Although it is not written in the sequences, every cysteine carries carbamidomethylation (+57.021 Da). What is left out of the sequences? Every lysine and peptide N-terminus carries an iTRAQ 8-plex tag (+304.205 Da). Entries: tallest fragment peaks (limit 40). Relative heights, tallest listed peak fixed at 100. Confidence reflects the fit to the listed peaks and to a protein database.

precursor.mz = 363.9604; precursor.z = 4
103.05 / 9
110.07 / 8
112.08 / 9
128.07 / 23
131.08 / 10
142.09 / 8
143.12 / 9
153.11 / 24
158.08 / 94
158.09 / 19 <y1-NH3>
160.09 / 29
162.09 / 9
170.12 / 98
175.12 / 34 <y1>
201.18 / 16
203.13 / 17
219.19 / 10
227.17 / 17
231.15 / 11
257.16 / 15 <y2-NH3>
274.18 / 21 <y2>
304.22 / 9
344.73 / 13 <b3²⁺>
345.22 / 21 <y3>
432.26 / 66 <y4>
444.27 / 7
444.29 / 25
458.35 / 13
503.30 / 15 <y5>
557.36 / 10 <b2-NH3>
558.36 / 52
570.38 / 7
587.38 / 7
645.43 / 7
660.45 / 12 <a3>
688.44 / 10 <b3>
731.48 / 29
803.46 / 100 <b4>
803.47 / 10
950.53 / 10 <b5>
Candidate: RLNDFASAVR (prob. 99%)
Modifications: only the fixed ones; Molecular formula: C56[13C]7H105N20[15N]O18; Calculated mass: 1451.8152 Da; Error: -1.8 ppm; Matched intensity: 38%; Backbone bonds with an ion: 7 of 9; Taxon: Mus musculus; Observed mass: 1451.812 Da

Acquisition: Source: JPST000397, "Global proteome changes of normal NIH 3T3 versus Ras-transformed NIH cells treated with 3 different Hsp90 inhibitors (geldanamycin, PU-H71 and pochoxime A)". organism=Mus musculus. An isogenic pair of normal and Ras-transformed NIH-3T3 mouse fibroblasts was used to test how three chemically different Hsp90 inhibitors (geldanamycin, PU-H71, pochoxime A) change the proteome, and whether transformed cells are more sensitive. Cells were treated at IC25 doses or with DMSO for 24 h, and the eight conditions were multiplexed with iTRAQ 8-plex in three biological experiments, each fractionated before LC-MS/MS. The digestion used trypsin. Mass spectrometer used: TripleTOF 5600.